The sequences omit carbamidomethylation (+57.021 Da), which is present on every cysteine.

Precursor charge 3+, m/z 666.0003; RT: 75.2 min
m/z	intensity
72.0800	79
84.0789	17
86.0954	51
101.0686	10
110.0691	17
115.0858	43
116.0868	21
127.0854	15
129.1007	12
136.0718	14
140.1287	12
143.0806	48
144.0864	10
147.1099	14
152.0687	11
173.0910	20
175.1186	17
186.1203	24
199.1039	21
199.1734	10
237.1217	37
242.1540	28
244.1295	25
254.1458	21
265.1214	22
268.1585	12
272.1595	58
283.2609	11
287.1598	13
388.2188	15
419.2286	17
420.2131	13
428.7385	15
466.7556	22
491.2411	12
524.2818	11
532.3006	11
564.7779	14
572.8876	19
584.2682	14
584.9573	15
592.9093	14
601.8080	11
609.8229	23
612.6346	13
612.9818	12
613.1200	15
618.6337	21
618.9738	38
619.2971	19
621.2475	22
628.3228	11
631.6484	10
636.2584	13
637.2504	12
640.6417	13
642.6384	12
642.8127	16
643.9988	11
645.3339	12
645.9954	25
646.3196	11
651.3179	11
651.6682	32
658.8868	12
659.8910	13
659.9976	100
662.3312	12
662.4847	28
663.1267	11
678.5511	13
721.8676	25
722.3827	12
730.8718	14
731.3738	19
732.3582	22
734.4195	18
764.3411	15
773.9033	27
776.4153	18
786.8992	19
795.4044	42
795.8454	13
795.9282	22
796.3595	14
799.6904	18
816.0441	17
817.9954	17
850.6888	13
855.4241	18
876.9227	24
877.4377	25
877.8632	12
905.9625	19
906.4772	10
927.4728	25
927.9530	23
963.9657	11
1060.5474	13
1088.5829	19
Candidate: AATYEEIK[Carbamyl]DAIKEASEGK (75%); alternatively AATYEEIKDAIK[Carbamyl]EASEGK (10%); alternatively AATYEEIKDAIKEASEGK[Carbamyl] (5%)
Positional isomers that this scan does not fully resolve.
Neutral mass: 1994.979 Da
Explained peaks, taking the likeliest candidate: 86.0954: imm(L/I), 115.0858: a2, 129.1007: y1-H2O, 143.0806: b2, 147.1099: y1, 237.1217: y5-H2O^2+, 244.1295: b3, 420.2131: y4, 466.7556: y9^2+, 491.2411: y5, 584.9573: y15^3+, 609.8229: y11^2+, 659.9976: precursor-H2O^3+, 721.8676: y13-H2O^2+, 722.3827: y13-NH3^2+, 730.8718: y13^2+, 731.3738: y13^2+ iso1, 786.8992: y14-NH3^2+, 795.4044: y14^2+, 876.9227: y15^2+, 927.4728: y16^2+

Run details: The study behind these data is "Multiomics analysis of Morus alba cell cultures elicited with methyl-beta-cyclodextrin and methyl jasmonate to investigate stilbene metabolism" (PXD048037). Species of origin: Morus alba. Recorded for this sample: material: suspension culture cells; extract: total protein, phenol extraction, tryptic digest. The protease used was trypsin. The mass spectrometer used was 6550 iFunnel Q-TOF LC/MS, with CID as the fragmentation method.